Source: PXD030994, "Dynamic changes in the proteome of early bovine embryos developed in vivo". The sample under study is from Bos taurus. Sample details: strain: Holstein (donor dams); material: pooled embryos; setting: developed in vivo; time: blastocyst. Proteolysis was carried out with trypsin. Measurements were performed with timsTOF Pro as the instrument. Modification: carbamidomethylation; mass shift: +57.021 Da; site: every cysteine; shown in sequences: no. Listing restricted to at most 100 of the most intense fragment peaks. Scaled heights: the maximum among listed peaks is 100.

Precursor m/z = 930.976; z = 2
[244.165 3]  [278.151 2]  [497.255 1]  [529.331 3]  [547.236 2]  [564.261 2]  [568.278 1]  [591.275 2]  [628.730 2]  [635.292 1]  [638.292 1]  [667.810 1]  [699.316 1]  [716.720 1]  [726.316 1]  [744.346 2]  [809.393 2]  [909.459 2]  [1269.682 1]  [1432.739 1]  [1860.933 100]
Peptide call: AEDIYAAQGRQEATLPK (0.90)
PTMs: none
Monoisotopic mass: 1859.9377 Da
Explained intensity: 83%
Protein: G-protein coupled receptor family C group 5 member C (GPRC5C, Q2YDG0)
Stretches of unproven order: A1-I4, A6-E12, A13-L15, P16-K17
Peak identities:
m/z 244.165: y2
m/z 529.331: y5
m/z 1269.682: y12
m/z 1432.739: y13
m/z 809.393: b15^2
m/z 1860.933: parent